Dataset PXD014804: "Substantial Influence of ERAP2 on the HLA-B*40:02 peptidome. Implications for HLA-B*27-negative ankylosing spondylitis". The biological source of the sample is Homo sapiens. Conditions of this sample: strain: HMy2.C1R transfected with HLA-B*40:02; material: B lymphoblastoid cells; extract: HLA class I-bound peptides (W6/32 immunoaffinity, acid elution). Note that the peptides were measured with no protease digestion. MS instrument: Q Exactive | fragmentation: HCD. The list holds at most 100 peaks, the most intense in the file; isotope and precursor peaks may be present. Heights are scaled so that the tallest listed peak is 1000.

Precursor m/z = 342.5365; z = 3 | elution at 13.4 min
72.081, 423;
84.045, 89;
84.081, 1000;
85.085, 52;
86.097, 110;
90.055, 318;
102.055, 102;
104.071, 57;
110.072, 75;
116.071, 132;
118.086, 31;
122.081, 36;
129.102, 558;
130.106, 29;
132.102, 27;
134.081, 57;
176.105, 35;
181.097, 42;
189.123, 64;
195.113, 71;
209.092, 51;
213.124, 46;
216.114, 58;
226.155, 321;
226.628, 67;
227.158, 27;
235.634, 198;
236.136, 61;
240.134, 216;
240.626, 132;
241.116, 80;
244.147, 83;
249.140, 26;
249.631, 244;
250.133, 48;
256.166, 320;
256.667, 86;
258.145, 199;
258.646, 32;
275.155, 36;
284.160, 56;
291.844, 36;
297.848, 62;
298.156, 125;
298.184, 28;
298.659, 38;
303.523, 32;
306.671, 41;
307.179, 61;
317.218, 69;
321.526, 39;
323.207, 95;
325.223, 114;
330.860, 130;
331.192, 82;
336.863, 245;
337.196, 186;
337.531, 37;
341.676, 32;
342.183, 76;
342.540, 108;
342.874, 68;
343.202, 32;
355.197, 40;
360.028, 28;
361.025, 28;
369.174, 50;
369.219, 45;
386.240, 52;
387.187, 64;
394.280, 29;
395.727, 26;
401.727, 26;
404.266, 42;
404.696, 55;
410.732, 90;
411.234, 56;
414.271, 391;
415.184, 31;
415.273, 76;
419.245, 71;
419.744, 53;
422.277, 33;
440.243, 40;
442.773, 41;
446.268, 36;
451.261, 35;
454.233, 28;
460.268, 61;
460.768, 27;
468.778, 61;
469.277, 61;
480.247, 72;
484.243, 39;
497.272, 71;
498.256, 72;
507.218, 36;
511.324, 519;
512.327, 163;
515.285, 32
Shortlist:
#1 KEKEPPKVA - 0.99
Mods: none
Explained intensity: 68%
Source protein: Serine/threonine-protein phosphatase 2A 56 kDa regulatory subunit delta isoform (PPP2R5D, Q14738)
Location: 7-15
Protein's organism: Homo sapiens
Residues the ladder does not order: K1-E2
Assignments: 84.081 (Imm-K-NH3), 511.324 (y5), 72.081 (Imm-V), 414.271 (y4), 226.155 (internal PK), 256.166 (y5++), 90.055 (y1), 336.863 (prec-NH3+++), 249.631 (b4-NH3++), 240.134 (b2-H2O), 258.145 (b2), 337.196 (prec-NH3+++ iso1), 512.327 (y5 iso1), 298.156 (b5-NH3++), 325.223 (internal PKV), 342.540 (prec+++), 102.055 (Imm-E), 323.207 (internal PPK), 410.732 (b7-NH3++), 84.045 (Imm-E-H2O), 256.667 (y5++ iso1), 241.116 (b2-NH3), 415.273 (y4 iso1), 498.256 (b4-NH3), 419.245 (b7++), 497.272 (b4-H2O), 195.113 (internal PP), 317.218 (y3), 342.874 (prec+++ iso1), 189.123 (y2), 387.187 (internal EKE), 468.778 (b8++), 460.268 (b8-NH3++), 469.277 (b8++ iso1), 411.234 (b7-NH3++ iso1), 419.744 (b7++ iso1), 85.085 (Imm-K-NH3 iso1), 386.240 (b3), 250.133 (b4-NH3++ iso1), 306.671 (b5++), 355.197 (b6++), 484.243 (internal EKEP), 298.659 (b5-NH3++ iso1), 337.531 (prec-NH3+++ iso2), 422.277 (internal PPKV), 515.285 (b4), 227.158 (internal PK iso1), 460.768 (b8-NH3++ iso1), 249.140 (b4-H2O++)